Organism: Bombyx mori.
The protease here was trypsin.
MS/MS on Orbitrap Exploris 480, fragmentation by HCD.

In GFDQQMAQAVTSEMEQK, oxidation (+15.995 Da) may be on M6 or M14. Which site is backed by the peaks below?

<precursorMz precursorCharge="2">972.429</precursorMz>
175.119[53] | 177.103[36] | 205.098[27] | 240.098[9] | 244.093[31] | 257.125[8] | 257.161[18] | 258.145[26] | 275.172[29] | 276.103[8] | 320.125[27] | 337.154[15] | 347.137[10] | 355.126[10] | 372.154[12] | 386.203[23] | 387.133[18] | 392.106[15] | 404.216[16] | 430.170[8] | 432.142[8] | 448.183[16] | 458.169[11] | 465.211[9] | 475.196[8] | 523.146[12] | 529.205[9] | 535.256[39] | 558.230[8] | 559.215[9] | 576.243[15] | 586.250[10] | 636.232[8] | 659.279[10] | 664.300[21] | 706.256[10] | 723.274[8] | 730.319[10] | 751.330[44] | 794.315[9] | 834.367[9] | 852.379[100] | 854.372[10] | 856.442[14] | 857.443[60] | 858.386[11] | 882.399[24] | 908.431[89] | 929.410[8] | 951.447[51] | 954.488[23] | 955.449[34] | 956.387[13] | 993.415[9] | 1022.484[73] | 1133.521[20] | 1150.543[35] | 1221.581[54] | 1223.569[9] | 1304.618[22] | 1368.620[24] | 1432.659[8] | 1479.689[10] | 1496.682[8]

Localized to M6: GFDQQM[Oxidation]AQAVTSEMEQK. The ions y(7) at 852.379, y(9) at 1022.484 and y(11) at 1221.581 fit M6 and not M14.

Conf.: 0.99
Annotated peaks: 852.379: y(7), 1022.484: y(9), 1221.581: y(11), 951.447: y(8), 751.330: y(6), 535.256: y(4), 177.103: a(2), 1150.543: y(10), 244.093: internal DQ, 275.172: y(2), 205.098: b(2), 320.125: b(3), 258.145: y(2)-NH3, 1368.620: y(12), 386.203: y(3)-H2O, 1304.618: y(12)-CH4SO, 664.300: y(5), 1133.521: y(10)-NH3, 257.161: y(2)-H2O, 448.183: b(4), 404.216: y(3), 576.243: b(5), 372.154: internal DQQ, 347.137: internal QM[Oxidation]A, 730.319: b(7)-CH4SO, 706.256: b(6)-NH3, 659.279: b(6)-CH4SO, 559.215: b(5)-NH3, 834.367: y(7)-H2O, 794.315: b(7), 993.415: b(9), 929.410: b(9)-CH4SO, 257.125: internal QQ, 1496.682: y(13), 723.274: b(6), 276.103: internal QM[Oxidation], 475.196: internal QQM[Oxidation]A, 430.170: b(4)-H2O, 558.230: b(5)-H2O